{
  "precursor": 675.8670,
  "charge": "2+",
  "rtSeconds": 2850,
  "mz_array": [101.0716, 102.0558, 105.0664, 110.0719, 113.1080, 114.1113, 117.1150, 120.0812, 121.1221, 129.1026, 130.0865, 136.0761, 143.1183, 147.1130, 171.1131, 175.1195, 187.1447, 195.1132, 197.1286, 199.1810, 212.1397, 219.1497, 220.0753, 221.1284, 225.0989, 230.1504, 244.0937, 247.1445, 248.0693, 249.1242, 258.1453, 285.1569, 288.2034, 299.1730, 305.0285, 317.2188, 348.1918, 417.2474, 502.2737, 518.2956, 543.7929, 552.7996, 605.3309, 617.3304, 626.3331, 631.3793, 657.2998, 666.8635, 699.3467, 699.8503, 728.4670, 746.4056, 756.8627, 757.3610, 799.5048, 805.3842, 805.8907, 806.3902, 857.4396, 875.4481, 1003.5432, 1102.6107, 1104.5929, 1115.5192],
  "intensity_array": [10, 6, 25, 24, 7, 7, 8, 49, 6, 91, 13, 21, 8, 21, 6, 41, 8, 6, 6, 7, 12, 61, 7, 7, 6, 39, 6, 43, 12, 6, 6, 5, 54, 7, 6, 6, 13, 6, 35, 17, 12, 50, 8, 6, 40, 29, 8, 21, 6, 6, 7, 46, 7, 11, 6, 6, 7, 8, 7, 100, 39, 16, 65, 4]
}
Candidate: VFTKEDLTEIR
Estimated confidence: 99%
Mods: none
Calculated monoisotopic mass: 1349.7191 Da
Bond coverage: 10 of 10
Neutral mass: 1349.719 Da
Explained peaks: 175.1195 -> y1, 288.2034 -> y2, 417.2474 -> y3, 518.2956 -> y4, 631.3793 -> y5, 746.4056 -> y6, 875.4481 -> y7, 1003.5432 -> y8, 502.2737 -> y8^2, 1104.5929 -> y9, 552.7996 -> y9^2, 626.3331 -> y10^2, 247.1445 -> b2, 348.1918 -> b3, 605.3309 -> b5, 857.4396 -> y7-H2O, 543.7929 -> y9-H2O^2, 617.3304 -> y10-H2O^2, 219.1497 -> a2, 666.8635 -> precursor-H2O^2, 212.1397 -> int TK-H2O, 221.1284 -> int FT-CO, 230.1504 -> int TK, 249.1242 -> int FT, 258.1453 -> int KE, 102.0558 -> imm(E), 120.0812 -> imm(F)
Likely interfering peptide: SC(+57.02)SDTALNAIVAK, charge 2, m/z 675.34; its peaks: 147.1130 -> y1, 248.0693 -> b2, 317.2188 -> y3, 728.4670 -> y7, 799.5048 -> y8, 1102.6107 -> y11

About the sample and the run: The sample is from Homo sapiens. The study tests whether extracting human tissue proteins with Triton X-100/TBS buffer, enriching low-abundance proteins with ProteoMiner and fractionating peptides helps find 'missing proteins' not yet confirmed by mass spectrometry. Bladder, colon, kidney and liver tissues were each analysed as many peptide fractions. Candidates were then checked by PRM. Conditions of this sample: material: kidney tissue; method: LC-MS/MS, Q Exactive HF. For these spectra the fragmentation method was HCD.